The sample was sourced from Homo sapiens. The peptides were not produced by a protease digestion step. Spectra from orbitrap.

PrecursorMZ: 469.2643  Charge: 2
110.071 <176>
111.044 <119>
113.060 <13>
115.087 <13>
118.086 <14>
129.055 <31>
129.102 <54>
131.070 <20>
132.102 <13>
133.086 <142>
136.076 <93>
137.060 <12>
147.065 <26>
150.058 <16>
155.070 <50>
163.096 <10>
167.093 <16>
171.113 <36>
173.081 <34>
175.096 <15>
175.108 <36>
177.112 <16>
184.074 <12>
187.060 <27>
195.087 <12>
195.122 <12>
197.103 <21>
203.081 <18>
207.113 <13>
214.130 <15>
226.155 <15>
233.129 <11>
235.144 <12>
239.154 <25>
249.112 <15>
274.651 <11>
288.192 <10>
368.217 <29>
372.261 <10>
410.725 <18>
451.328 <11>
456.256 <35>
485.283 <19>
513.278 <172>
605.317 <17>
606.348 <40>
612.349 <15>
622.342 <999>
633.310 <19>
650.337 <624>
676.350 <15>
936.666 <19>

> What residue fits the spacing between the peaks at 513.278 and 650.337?
The residue mass of histidine (H) is 137.059, which matches the gap of 137.059.

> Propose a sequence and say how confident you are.
GRIEGHIGV (near certain)

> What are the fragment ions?
110.071 is imm(H), 118.086 is y1, 175.108 is y2, 197.103 is b2-17, 214.130 is b2, 288.192 is y3, 410.725 is b8^2, 456.256 is b4, 485.283 is a5, 513.278 is b5, 622.342 is a6, 633.310 is b6-17, 650.337 is b6

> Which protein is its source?
Zinc finger protein 407 (ZNF407, Q9C0G0), residues 795 to 803.

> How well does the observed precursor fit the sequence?
m/z calculated: 469.2643. Resulting error: -0.1 ppm.